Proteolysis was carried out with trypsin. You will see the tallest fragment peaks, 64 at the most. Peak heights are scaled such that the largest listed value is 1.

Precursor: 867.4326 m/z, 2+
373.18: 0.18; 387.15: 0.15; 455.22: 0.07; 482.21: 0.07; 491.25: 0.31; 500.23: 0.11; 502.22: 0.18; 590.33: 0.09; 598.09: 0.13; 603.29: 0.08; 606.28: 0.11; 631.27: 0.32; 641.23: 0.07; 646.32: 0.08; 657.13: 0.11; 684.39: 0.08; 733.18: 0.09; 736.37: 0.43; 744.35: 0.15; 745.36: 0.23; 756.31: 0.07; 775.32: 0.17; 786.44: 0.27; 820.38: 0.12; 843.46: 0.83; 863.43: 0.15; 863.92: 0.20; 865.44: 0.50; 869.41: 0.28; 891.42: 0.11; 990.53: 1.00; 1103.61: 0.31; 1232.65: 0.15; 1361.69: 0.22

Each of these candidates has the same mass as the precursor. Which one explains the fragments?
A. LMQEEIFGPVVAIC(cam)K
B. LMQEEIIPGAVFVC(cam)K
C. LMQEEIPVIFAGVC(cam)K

A

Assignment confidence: 99%
Assignments: 373.18 is b3; 491.25 is y4; 500.23 is QEEI internal; 502.22 is b4; 590.33 is y5; 631.27 is b5; 736.37 is y13-18^2+; 744.35 is b6; 786.44 is y7; 843.46 is y8; 891.42 is b7; 990.53 is y9; 1103.61 is y10; 1232.65 is y11; 1361.69 is y12